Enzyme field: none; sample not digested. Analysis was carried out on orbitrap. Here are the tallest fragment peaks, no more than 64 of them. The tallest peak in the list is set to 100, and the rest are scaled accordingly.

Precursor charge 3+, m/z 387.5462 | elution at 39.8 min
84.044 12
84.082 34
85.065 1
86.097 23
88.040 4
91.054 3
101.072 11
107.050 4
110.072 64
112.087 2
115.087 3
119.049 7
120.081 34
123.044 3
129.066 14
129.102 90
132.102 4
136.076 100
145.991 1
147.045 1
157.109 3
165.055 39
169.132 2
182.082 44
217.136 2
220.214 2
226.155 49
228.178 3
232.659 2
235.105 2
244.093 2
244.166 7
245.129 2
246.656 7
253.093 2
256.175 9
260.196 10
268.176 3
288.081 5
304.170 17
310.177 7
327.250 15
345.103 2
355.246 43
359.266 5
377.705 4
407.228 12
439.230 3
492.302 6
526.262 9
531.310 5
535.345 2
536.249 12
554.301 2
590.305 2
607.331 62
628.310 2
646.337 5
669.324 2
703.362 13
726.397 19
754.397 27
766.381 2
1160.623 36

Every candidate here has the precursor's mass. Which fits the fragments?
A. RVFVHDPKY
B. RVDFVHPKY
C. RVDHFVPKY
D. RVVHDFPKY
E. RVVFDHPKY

D, i.e. RVVHDFPKY. Match counts for b and y ions: 6 for A, 6 for B, 6 for C, 13 for D and 7 for E.

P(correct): 99%
Fragment annotation:
- 84.082: immonium K-NH3
- 88.040: immonium D
- 110.072: immonium H
- 112.087: immonium R-NH3
- 120.081: immonium F
- 136.076: immonium Y
- 182.082: y1
- 217.136: internal FP-CO
- 226.155: internal PK
- 228.178: a2
- 245.129: internal FP
- 246.656: b4²⁺
- 253.093: internal HD
- 256.175: b2
- 304.170: b5²⁺
- 310.177: y2
- 327.250: a3
- 355.246: b3
- 377.705: b6²⁺
- 407.228: y3
- 492.302: b4
- 554.301: y4
- 590.305: b5-NH3
- 607.331: b5
- 669.324: y5
- 754.397: b6
- 1160.623: parent